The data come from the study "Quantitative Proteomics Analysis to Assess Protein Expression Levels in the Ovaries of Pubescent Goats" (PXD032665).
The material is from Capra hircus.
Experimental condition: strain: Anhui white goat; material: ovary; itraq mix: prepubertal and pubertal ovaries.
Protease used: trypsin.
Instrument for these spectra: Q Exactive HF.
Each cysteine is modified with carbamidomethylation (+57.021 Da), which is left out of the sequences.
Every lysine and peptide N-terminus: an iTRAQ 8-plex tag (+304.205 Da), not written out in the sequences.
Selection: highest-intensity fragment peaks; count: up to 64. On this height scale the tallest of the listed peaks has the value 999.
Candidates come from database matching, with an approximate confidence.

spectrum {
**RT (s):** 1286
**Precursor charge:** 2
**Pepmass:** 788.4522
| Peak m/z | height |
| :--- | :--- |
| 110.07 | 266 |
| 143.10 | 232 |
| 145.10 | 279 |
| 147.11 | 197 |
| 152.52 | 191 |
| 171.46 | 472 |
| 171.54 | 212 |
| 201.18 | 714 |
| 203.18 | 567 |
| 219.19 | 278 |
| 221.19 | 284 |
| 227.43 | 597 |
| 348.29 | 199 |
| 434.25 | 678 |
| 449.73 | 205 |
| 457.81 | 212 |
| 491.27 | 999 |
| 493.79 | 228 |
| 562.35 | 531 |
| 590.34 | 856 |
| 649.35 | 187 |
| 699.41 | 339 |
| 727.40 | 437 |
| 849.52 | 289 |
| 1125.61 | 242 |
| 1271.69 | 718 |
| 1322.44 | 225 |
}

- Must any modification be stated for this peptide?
  No, there is none to report.

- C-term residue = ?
  Lysine [K].

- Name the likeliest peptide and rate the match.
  {"EGVHGGGLNK": 0.99}

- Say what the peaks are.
  - immonium H, 110.07
- b(1), 434.25
- b(7)^2, 449.73
- b(2), 491.27
- y(7)^2, 493.79
- a(3), 562.35
- b(3), 590.34
- a(4), 699.41
- b(4), 727.40
- y(6), 849.52
- b(9), 1125.61

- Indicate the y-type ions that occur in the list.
  y6 and y7.

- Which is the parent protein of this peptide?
  Profilin (PFN2, A0A452FL85), residues 117 to 126.

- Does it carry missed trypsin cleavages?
  It has none.

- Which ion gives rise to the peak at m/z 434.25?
  At m/z 434.25 the ion is b(1), which denotes the first residue (E), charge 1+.